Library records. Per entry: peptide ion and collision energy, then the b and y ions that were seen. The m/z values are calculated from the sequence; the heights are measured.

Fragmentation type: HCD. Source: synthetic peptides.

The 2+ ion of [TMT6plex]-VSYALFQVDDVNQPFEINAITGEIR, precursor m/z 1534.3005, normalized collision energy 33
  175.119 ... 2700 (y1)
  288.203 ... 2400 (y2)
  329.239 ... 5000 (b1)
  416.271 ... 2700 (b2)
  474.267 ... 2100 (y4)
  575.315 ... 4199 (y5)
  579.334 ... 4399 (b3)
  650.371 ... 7900 (b4)
  688.399 ... 1500 (y6)
  759.436 ... 1300 (y7)
  763.455 ... 10000 (b5)
  873.479 ... 4199 (y8)
  910.524 ... 6001 (b6)
  986.563 ... 3899 (y9)
  1038.582 ... 5498 (b7)
  1115.605 ... 1600 (y10)
  1137.651 ... 3701 (b8)
  1252.677 ... 3000 (b9)
  1359.727 ... 7598 (y12)
  1367.704 ... 3301 (b10)
  1466.773 ... 1300 (b11)
  1580.816 ... 1500 (b12)
  1601.828 ... 2400 (y14)
  1700.897 ... 2700 (y15)

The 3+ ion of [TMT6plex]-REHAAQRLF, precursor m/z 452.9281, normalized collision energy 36
  166.086 ... 5698 (y1)
  193.639 ... 1500 (b1 2+)
  258.161 ... 2400 (b2 2+)
  326.690 ... 2700 (b3 2+)
  362.209 ... 2000 (b4 2+)
  386.271 ... 900 (b1)
  397.727 ... 4299 (b5 2+)
  421.735 ... 800 (y7 2+)
  435.271 ... 900 (y3)
  461.756 ... 4099 (b6 2+)
  563.330 ... 2100 (y4)
  634.367 ... 10000 (y5)
  705.404 ... 8901 (y6)
  842.463 ... 2400 (y7)
  922.506 ... 900 (b6)
  971.506 ... 900 (y8)

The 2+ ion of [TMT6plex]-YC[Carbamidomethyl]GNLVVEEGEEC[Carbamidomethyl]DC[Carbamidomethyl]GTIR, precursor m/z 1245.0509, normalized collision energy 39
  175.119 ... 3501 (y1)
  288.203 ... 700 (y2)
  393.234 ... 3601 (b1)
  446.272 ... 900 (y4)
  553.264 ... 2000 (b2)
  606.303 ... 10000 (y5)
  610.286 ... 1000 (b3)
  721.330 ... 700 (y6)
  724.329 ... 6899 (b4)
  837.413 ... 5698 (b5)
  881.360 ... 1200 (y7)
  936.481 ... 5000 (b6)
  1010.403 ... 1000 (y8)
  1035.549 ... 2300 (b7)
  1164.592 ... 1100 (b8)
  1196.467 ... 2000 (y10)
  1293.635 ... 700 (b9)
  1325.510 ... 1100 (y11)
  1454.552 ... 800 (y12)
  1553.621 ... 700 (y13)
  1652.689 ... 400 (y14)

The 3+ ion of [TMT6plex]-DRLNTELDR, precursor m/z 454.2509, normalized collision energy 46
  175.119 ... 10000 (y1)
  251.153 ... 1300 (b2 2+)
  290.146 ... 1500 (y2)
  345.197 ... 2400 (b1)
  364.716 ... 400 (b4 2+)
  403.230 ... 2200 (y3)
  415.240 ... 400 (b5 2+)
  479.761 ... 700 (b6 2+)
  501.298 ... 100 (b2)
  508.778 ... 100 (y8 2+)
  532.273 ... 1000 (y4)
  593.817 ... 200 (b8 2+)
  614.382 ... 100 (b3)
  633.320 ... 900 (y5)
  747.363 ... 600 (y6)
  860.447 ... 400 (y7)
  958.516 ... 200 (b6)

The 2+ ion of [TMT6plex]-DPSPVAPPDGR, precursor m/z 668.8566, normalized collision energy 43
  175.119 ... 1100 (y1)
  232.140 ... 10000 (y2)
  345.197 ... 7500 (b1)
  347.167 ... 300 (y3)
  442.250 ... 400 (b2)
  444.220 ... 300 (y4)
  529.282 ... 1600 (b3)
  541.273 ... 2000 (y5)
  612.310 ... 800 (y6)
  626.335 ... 200 (b4)
  711.378 ... 200 (y7)
  725.403 ... 1600 (b5)
  796.440 ... 1400 (b6)
  808.431 ... 800 (y8)
  895.463 ... 200 (y9)
  992.516 ... 3899 (y10)
  1105.573 ... 100 (b9)

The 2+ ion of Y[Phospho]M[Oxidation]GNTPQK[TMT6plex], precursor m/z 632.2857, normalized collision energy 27
  351.721 ... 100 (y4 2+)
  376.276 ... 1600 (y1)
  391.072 ... 3899 (b2)
  448.094 ... 300 (b3)
  504.334 ... 400 (y2)
  510.771 ... 400 (y7 2+)
  562.137 ... 1300 (b4)
  601.387 ... 10000 (y3)
  663.184 ... 3201 (b5)
  702.435 ... 2200 (y4)
  816.478 ... 400 (y5)
  873.499 ... 3501 (y6)
  888.296 ... 200 (b7)

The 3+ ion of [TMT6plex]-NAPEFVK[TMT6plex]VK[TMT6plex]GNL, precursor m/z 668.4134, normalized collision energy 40
  344.213 ... 10000 (b1)
  415.250 ... 7002 (b2)
  512.303 ... 200 (b3)
  558.879 ... 500 (y6 2+)
  608.413 ... 400 (y7 2+)
  622.874 ... 1400 (b7 2+)
  641.346 ... 2000 (b4)
  660.424 ... 2300 (y4)
  672.408 ... 600 (b8 2+)
  681.947 ... 900 (y8 2+)
  746.469 ... 100 (y9 2+)
  759.493 ... 1600 (y5)
  788.414 ... 1100 (b5)
  794.995 ... 1801 (y10 2+)
  830.514 ... 1500 (y11 2+)
  887.482 ... 1100 (b6)
  1116.750 ... 500 (y6)
  1215.819 ... 200 (y7)
  1244.740 ... 100 (b7)